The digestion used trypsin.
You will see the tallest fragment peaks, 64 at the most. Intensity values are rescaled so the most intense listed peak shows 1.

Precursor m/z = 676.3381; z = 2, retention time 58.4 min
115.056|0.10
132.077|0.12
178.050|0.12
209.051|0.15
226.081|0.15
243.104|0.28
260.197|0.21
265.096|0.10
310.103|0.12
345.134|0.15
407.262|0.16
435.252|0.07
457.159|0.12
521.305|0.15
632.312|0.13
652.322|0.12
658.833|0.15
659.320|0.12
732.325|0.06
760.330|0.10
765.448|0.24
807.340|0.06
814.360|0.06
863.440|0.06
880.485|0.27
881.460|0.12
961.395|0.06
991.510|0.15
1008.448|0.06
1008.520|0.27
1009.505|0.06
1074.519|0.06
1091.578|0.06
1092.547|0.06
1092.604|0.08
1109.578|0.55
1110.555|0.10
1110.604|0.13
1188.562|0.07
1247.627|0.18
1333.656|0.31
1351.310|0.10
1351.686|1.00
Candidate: NQTQDLMNFLK, probability 0.99
Formula: C58H94N16O19S
Calculated mass: 1350.6602 Da
Share of listed intensity explained: 30%
Neutral mass: 1350.662 Da
Peak identities: {"260.197": "y2", "407.262": "y3", "521.305": "y4", "765.448": "y6", "1008.520": "y8", "1109.578": "y9", "863.440": "y7-NH3", "991.510": "y8-NH3", "1092.547": "y9-NH3", "226.081": "b2-NH3"}